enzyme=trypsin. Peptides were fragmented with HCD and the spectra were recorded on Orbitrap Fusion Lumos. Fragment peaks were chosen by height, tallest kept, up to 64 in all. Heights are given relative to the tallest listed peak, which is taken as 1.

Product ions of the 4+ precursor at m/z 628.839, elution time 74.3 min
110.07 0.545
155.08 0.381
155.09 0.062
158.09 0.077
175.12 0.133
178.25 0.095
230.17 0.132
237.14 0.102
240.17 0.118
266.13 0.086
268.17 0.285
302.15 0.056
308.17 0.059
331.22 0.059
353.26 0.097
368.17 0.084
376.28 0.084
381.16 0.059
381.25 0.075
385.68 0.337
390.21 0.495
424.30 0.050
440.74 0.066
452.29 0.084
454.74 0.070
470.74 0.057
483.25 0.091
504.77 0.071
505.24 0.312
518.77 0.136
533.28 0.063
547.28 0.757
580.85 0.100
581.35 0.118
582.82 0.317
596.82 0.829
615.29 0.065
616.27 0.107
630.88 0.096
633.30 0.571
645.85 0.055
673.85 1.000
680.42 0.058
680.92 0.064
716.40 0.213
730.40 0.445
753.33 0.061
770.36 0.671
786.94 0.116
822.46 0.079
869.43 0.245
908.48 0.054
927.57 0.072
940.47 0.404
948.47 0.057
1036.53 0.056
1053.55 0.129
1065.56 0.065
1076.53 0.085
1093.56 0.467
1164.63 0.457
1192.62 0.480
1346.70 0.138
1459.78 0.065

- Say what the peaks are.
  175.12 [y1 +R]; 390.21 [y4 +ASG]; 505.24 [y5 +D]; 633.30 [y6 +Q]; 770.36 [y7 +H]; 385.68 [y7++]; 869.43 [y8 +V]; 940.47 [y9 +A]; 470.74 [y9++]; 1053.55 [y10 +I]; 908.48 [b5]; 454.74 [b5++]; 483.25 [b6++ +G]; 1036.53 [b7 +A]; 518.77 [b7++]; 1093.56 [b8 +G]; 547.28 [b8++]; 1192.62 [b9 +V]; 596.82 [b9++]; 1346.70 [b11 +PG]; 673.85 [b11++]; 1459.78 [b12 +L]; 730.40 [b12++]; 786.94 [b13++ +I]; 822.46 [b14++ +A]; 158.09 [y1-NH3]; 302.15 [y3-NH3]; 615.29 [y6-H2O]; 616.27 [y6-NH3]; 753.33 [y7-NH3]; 948.47 [b6-NH3]; 1076.53 [b8-NH3]; 1065.56 [a8]; 1164.63 [a9]; 155.08 [internal PG]; 237.14 [internal VH]; 266.13 [internal HQ]; 268.17 [internal PGL]; 308.17 [internal AVH]; 381.16 [internal HQD]; 381.25 [internal PGLI]; 452.29 [internal PGLIA]; 110.07 [imm(H)]; 230.17 [tag ion]

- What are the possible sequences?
  [TMT6plex]-RTYEEGAGVPGLIAVHQDASGR [confident, 99%]

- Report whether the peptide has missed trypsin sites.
  Yes, 1; the enzyme did not cut after R1.

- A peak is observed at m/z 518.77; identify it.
  What appears at m/z 518.77 is b7++, namely the first 7 residues (RTYEEGA), charge 2+.

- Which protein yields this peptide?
  Ketol-acid reductoisomerase (NADP(+)) (ilvC, B8FU98), residues 139 to 160.

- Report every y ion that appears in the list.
  y1, y4, y5, y6, y7, y8, y9 and y10.